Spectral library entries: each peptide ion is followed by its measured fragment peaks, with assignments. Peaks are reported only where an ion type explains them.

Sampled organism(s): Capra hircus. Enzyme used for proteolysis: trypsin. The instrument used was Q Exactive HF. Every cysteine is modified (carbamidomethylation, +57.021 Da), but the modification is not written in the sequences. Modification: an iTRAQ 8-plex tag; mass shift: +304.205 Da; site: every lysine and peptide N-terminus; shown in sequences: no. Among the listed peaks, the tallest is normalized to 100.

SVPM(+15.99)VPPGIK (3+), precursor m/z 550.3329
127.086  3 internal-PG-CO;
155.082  18 internal-PG;
167.117  3 internal-PP-CO;
195.112  3 internal-PP;
217.100  2 internal-PM(+15.99)-CO;
245.095  30 internal-PM(+15.99);
252.134  6 internal-PPG;
268.165  5 internal-PGI;
305.209  15 cleaved tag;
359.740  38 y4^2;
365.219  4 internal-PPGI;
392.240  40 b1;
408.266  41 y5^2;
451.314  54 y1;
463.313  18 a2;
473.298  27 b2-H2O;
491.309  100 b2;
564.399  8 y2;
588.362  4 b3;
621.420  30 y3;
671.398  20 b4-CH4SO;
718.472  39 y4;
735.397  27 b4;
770.471  4 b5-CH4SO;
806.469  7 a5;
815.524  21 y5;
834.465  5 b5
Confidence in the match: 0.99

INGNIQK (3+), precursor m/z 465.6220
305.209  6 cleaved tag;
451.315  19 y1;
504.341  19 a2;
532.336  16 b2;
561.361  3 a3;
562.345  4 y2-NH3;
579.372  100 y2;
589.357  41 b3;
675.406  7 a4;
685.394  2 b4-H2O;
686.377  5 b4-NH3;
692.457  3 y3;
703.399  51 b4;
806.503  2 y4
Confidence in the match: 0.95